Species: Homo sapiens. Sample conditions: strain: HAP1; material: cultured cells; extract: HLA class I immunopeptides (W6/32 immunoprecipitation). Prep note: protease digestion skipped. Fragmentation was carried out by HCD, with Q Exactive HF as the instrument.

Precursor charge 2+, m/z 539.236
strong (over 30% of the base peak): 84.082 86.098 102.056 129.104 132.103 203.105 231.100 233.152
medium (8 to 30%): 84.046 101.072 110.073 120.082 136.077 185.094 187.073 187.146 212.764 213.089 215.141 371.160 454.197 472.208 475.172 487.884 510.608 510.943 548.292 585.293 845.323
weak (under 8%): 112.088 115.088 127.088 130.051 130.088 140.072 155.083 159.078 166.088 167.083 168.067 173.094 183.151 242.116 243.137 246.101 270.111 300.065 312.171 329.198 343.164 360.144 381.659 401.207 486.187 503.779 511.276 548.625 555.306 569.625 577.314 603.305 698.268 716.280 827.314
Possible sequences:
* TEEDPSGETL (confidence 90%)
Modified residues: none
Formula: C43H68N10O22
Theoretical neutral mass: 1076.4510 Da
Bond coverage: 6 of 9
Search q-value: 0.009
From protein: DNA excision repair protein ERCC-6-like (ERCC6L, Q2NKX8)
Position in protein: 1142-1151
Organism: Homo sapiens
Marked peaks: imm. E-H2O at 84.046, imm. L/I at 86.098, imm. E at 102.056, y1 at 132.103, internal-GE-CO at 159.078, internal-PS-H2O at 167.083, internal-PS at 185.094, internal-GE at 187.073, a2 at 203.105, b2-H2O at 213.089, y2-H2O at 215.141, b2 at 231.100, y2 at 233.152, internal-PSG at 242.116, b3 at 360.144, internal-PSGE at 371.160, y4-H2O at 401.207, internal-PSGET at 472.208, b4 at 475.172, y6-H2O at 585.293, y6 at 603.305, b7-H2O at 698.268, b7 at 716.280, b8-H2O at 827.314, b8 at 845.323